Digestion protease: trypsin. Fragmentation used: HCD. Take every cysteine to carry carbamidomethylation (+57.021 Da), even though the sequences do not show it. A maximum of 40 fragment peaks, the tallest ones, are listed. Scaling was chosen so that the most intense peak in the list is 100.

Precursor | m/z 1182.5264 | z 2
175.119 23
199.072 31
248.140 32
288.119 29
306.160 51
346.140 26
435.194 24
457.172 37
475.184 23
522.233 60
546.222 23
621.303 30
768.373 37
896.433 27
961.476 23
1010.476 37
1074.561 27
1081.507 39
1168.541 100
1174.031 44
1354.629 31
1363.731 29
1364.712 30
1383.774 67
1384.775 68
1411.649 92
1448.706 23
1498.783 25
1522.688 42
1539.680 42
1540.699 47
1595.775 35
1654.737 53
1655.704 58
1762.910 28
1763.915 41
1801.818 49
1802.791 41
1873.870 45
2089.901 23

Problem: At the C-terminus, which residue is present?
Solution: Arginine, symbol R.

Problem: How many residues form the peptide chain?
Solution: The peptide has 20 residues.

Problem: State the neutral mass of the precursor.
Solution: 2363.038 Da = 2 × (m/z − 1.00728).

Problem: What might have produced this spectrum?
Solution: QFSEAFDQGWSANQFVSEMR
Certainty: firm, 99%

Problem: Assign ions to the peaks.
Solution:
ion	m/z
y1	175.119
y2	306.160
y4	522.233
y5	621.303
y6	768.373
y7	896.433
y8	1010.476
y9	1081.507
y10	1168.541
y11	1354.629
y12	1411.649
y13	1539.680
y14	1654.737
y15	1801.818
y13-NH3	1522.688
b3-NH3	346.140
b4-NH3	475.184
b5-NH3	546.222
a2	248.140
precursor-NH3++	1174.031
int SEA	288.119

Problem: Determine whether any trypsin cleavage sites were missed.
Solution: None present.

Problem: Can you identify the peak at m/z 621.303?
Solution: The peak at m/z 621.303 is assigned to y5, which represents the last 5 residues (VSEMR), charge 1+.

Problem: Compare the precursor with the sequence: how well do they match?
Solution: The theoretical value, m/z 1182.5211, yields a relative error of +4.5 ppm.